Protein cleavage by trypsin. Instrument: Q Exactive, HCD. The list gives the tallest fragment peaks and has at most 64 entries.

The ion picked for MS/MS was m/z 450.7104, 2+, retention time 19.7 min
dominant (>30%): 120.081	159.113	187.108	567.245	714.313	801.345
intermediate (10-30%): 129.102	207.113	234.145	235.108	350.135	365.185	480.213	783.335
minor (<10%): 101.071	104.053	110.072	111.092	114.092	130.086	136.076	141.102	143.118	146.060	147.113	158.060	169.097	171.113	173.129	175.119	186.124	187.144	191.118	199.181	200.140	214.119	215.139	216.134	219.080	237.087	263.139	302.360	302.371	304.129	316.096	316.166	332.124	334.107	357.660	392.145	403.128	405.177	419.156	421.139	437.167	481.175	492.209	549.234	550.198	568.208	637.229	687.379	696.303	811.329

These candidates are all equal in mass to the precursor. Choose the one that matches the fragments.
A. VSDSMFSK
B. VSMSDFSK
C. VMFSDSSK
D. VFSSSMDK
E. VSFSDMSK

Chosen: E (VSFSDMSK).

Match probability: 99%
Peaks accounted for:
801.345,y7
714.313,y6
159.113,a2
120.081,imm. F
567.245,y5
187.108,b2
234.145,y2
365.185,y3
207.113,SF-CO internal
480.213,y4
350.135,FSD internal
129.102,y1-H2O
783.335,y7-H2O
235.108,SF internal
437.167,SFSD internal
147.113,y1
169.097,b2-H2O
216.134,y2-H2O
696.303,y6-H2O
130.086,y1-NH3
549.234,y5-H2O
104.053,imm. M
421.139,SDMS internal
332.124,FSD-H2O internal
334.107,SDM internal
219.080,MS internal
357.660,y6 2+
316.096,SDM-H2O internal
316.166,b3-H2O
481.175,FSDM internal